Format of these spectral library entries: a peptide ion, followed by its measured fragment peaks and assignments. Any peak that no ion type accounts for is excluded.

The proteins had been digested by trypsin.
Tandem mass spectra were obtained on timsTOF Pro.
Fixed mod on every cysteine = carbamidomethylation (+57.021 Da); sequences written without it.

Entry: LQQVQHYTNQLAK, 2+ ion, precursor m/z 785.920
• peak(242.15, 44) [b2]
• peak(331.24, 37) [y3]
• peak(370.21, 91) [b3]
• peak(452.25, 17) [b4-NH3]
• peak(459.29, 19) [y4]
• peak(556.31, 21) [y5-NH3]
• peak(573.34, 29) [y5]
• peak(592.31, 24) [y10-H2O^2]
• peak(665.35, 70) [y11^2]
• peak(677.34, 30) [b11^2]
• peak(720.38, 21) [y12-H2O^2]
• peak(777.41, 17) [precursor-NH3^2]
• peak(1240.63, 57) [b10]
• peak(1570.84, 1000) [precursor]
Est. probability: 99%

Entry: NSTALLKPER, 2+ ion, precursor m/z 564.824
• peak(285.12, 317) [b3-H2O]
• peak(356.16, 316) [b4-H2O]
• peak(357.14, 68) [b4-NH3]
• peak(374.17, 242) [b4]
• peak(378.24, 121) [y6^2]
• peak(384.19, 126) [y3-NH3]
• peak(401.21, 636) [y3]
• peak(413.75, 78) [y7^2]
• peak(464.28, 156) [y8^2]
• peak(487.26, 43) [b5]
• peak(507.80, 108) [y9^2]
• peak(511.30, 64) [y4-H2O]
• peak(529.31, 656) [y4]
• peak(556.31, 125) [precursor-NH3^2]
• peak(642.39, 1000) [y5]
• peak(755.48, 547) [y6]
• peak(826.51, 448) [y7]
• peak(927.57, 186) [y8]
Est. probability: 99%

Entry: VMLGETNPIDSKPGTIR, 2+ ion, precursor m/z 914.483
• peak(271.17, 10) [y2-NH3]
• peak(288.12, 13) [GET internal]
• peak(401.23, 16) [b4]
• peak(530.27, 24) [b5]
• peak(543.32, 88) [y5]
• peak(631.31, 23) [b6]
• peak(649.86, 49) [y12^2]
• peak(671.42, 25) [y6]
• peak(745.35, 18) [b7]
• peak(758.45, 147) [y7]
• peak(856.45, 13) [y8-NH3]
• peak(864.95, 14) [y16^2]
• peak(873.47, 144) [y8]
• peak(955.49, 11) [b9]
• peak(986.56, 25) [y9]
• peak(1083.61, 107) [y10]
• peak(1597.86, 97) [y15]
• peak(1827.96, 1000) [precursor]
Est. probability: 99%